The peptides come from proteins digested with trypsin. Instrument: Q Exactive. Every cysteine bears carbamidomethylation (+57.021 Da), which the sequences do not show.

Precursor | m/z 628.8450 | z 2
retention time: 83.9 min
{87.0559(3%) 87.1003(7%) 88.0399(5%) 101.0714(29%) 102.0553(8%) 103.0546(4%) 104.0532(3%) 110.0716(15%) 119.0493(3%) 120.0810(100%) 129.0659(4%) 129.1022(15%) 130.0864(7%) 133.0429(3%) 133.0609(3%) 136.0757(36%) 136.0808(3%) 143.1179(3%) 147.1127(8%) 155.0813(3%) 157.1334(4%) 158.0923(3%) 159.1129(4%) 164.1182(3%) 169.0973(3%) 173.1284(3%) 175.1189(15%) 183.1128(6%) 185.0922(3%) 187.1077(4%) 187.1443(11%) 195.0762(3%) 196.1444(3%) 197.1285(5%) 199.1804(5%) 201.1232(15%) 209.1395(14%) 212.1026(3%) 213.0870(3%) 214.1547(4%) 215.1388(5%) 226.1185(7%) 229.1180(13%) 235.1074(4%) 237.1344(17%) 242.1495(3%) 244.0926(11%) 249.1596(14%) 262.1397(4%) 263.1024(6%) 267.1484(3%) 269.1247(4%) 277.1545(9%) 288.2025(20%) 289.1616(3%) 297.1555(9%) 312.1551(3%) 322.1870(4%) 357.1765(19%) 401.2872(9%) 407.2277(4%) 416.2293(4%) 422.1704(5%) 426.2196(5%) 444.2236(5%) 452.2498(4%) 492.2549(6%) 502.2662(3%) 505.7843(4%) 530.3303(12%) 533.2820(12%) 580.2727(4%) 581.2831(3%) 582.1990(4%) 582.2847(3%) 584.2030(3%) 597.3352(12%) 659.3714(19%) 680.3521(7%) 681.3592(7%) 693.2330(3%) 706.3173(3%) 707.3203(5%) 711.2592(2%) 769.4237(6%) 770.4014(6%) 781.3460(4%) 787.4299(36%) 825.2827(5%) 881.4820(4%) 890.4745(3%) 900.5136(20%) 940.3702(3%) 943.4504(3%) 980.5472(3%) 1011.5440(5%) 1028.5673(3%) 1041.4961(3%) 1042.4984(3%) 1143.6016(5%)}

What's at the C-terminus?
It is arginine (R).

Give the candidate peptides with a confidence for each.
LDQLQEELLR
Reliability: very strong, 99%
Runners-up: n/a

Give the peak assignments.
Imm-D = 88.04; Imm-Q = 101.07; Imm-E = 102.06; y1-NH3 = 158.09; y1 = 175.12; a2 = 201.12; b2 = 229.12; y2 = 288.20; b3 = 357.18; y3 = 401.29; b4-H2O = 452.25; y8-H2O++ = 505.78; y4 = 530.33; y5 = 659.37; y6-H2O = 769.42; y6-NH3 = 770.40; y6 = 787.43; y7 = 900.51; y8-NH3 = 1011.54; y8 = 1028.57; y9 = 1143.60

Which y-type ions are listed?
y1, y2, y3, y4, y5, y6, y7, y8 and y9.